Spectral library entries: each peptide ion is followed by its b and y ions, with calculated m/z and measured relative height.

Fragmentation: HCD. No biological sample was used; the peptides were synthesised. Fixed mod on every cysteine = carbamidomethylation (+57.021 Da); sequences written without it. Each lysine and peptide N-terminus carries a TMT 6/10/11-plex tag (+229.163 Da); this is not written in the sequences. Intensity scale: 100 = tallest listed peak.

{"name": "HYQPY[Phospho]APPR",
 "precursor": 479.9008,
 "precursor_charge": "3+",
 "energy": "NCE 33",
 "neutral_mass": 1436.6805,
 "ms2": [[175.119,5,"y(1)"],[184.118,2,"b(1)^2+"],[185.116,2,"y(3)^2+"],[265.650,2,"b(2)^2+"],[272.172,4,"y(2)"],[329.679,23,"b(3)^2+"],[367.229,36,"b(1)"],[369.224,20,"y(3)"],[378.206,2,"b(4)^2+"],[390.676,100,"y(6)^2+"],[440.262,15,"y(4)"],[499.720,3,"b(5)^2+"],[530.292,27,"b(2)"],[658.351,24,"b(3)"],[683.291,10,"y(5)"],[780.344,34,"y(6)"]]}

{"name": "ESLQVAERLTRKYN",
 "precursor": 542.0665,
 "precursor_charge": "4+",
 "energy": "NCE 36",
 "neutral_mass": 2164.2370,
 "ms2": [[133.061,8,"y(1)"],[359.213,17,"b(1)"],[393.910,33,"y(7)^3+"],[446.245,92,"b(2)"],[504.961,8,"b(11)^3+"],[512.311,17,"y(6)^2+"],[559.329,100,"b(3)"],[603.018,25,"y(13)^3+"],[653.382,8,"y(3)"],[687.387,83,"b(4)"],[690.401,8,"y(9)^2+"],[786.456,8,"b(5)"]]}

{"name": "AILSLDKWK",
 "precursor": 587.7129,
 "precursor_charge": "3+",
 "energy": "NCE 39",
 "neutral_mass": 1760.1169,
 "ms2": [[301.207,40,"b(1)"],[376.276,30,"y(1)"],[414.291,31,"b(2)"],[460.310,100,"y(3)^2+"],[517.824,8,"y(4)^2+"],[527.375,18,"b(3)"],[562.355,17,"y(2)"],[574.366,6,"y(5)^2+"],[600.392,12,"b(7)^2+"],[614.407,11,"b(4)"],[617.882,16,"y(6)^2+"],[674.424,21,"y(7)^2+"],[693.431,5,"b(8)^2+"],[727.492,4,"b(5)"],[730.966,15,"y(8)^2+"],[842.518,24,"b(6)"],[919.613,2,"y(3)"],[1034.640,2,"y(4)"],[1147.724,1,"y(5)"],[1234.756,2,"y(6)"]]}

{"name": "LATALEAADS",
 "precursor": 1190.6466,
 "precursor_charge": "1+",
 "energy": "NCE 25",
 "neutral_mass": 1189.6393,
 "ms2": [[343.254,19,"b(1)"],[414.291,25,"b(2)"],[492.194,1,"y(5)"],[515.339,26,"b(3)"],[586.376,46,"b(4)"],[699.460,60,"b(5)"],[777.362,1,"y(8)"],[828.503,100,"b(6)"],[848.400,2,"y(9)"],[899.540,82,"b(7)"],[970.577,72,"b(8)"],[1085.604,100,"b(9)"]]}